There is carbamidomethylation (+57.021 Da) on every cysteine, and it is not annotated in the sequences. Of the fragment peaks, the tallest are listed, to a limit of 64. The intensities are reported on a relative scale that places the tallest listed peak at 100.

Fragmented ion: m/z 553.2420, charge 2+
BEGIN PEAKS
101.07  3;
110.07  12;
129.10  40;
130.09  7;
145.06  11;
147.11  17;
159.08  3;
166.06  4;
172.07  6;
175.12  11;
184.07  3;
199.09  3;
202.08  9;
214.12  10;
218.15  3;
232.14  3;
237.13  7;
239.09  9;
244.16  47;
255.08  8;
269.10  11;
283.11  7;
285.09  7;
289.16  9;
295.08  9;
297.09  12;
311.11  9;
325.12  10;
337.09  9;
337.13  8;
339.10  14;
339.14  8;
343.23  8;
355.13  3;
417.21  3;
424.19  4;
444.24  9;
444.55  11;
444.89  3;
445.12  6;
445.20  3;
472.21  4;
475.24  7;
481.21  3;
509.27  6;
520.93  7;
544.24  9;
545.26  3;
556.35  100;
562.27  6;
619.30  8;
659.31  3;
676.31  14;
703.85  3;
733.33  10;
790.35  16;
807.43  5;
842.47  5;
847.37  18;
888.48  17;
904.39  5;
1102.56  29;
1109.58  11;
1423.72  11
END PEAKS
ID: SGGGGGGGGSWGGR, very high
Calculated monoisotopic mass: 1104.4697 Da; Precursor error: -0.2 ppm; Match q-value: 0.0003; From protein: Heterogeneous nuclear ribonucleoprotein A0 (Hnrnpa0, Q9CX86); Location: 273-286; Protein's organism: Mus musculus; Residues whose order the peaks leave open: S1-G2
Peak labels: b2 at 145.06, internal GGG at 172.07, y1 at 175.12, b3-H2O at 184.07, b3 at 202.08, y2 at 232.14, y3 at 289.16, b6-H2O at 355.13, y10^2+ at 424.19, y12-H2O^2+ at 472.21, y4 at 475.24, y12^2+ at 481.21, parent-H2O^2+ at 544.24, y5-NH3 at 545.26, y5 at 562.27, y6 at 619.30, y7 at 676.31, y8 at 733.33, y9 at 790.35, y10 at 847.37, y11 at 904.39

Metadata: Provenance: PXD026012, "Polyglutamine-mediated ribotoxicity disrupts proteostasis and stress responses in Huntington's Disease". The study's record names Homo sapiens and Mus musculus. Proteolysis: trypsin. Peaks come from MaxQuant's processed lists, in which most multiply charged fragments are given as 1+.